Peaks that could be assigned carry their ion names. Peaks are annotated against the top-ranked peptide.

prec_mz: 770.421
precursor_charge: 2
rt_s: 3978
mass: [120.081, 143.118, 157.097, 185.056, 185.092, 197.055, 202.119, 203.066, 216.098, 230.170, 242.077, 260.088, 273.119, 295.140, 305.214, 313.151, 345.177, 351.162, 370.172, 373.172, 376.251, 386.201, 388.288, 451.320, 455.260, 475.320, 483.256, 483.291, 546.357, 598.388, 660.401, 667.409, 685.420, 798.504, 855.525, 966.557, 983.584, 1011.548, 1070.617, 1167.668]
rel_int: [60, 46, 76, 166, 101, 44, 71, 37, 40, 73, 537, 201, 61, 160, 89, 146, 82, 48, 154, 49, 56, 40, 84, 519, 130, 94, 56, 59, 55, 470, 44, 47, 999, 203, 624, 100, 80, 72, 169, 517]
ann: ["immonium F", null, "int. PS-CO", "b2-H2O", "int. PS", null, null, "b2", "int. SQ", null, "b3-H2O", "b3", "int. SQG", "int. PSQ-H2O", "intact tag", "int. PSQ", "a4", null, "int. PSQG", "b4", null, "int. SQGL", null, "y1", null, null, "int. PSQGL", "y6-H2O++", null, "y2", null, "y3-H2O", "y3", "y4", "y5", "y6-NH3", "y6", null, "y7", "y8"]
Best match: DSGLPSQGLSFK[TMTpro] (confidence 0.99)
Explained intensity: 88%
Bond coverage: 10 of 11
Stretches of unproven order: D1-S2

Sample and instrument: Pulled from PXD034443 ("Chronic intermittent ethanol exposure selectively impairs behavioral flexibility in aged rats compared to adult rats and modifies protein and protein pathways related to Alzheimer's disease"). The material is from Rattus norvegicus. The sample: material: hippocampus; time: young adult (8 weeks old at start); tmt mix: ethanol gavage and water gavage rats; fraction: 23. enzyme=trypsin. Data acquired on Q Exactive HF.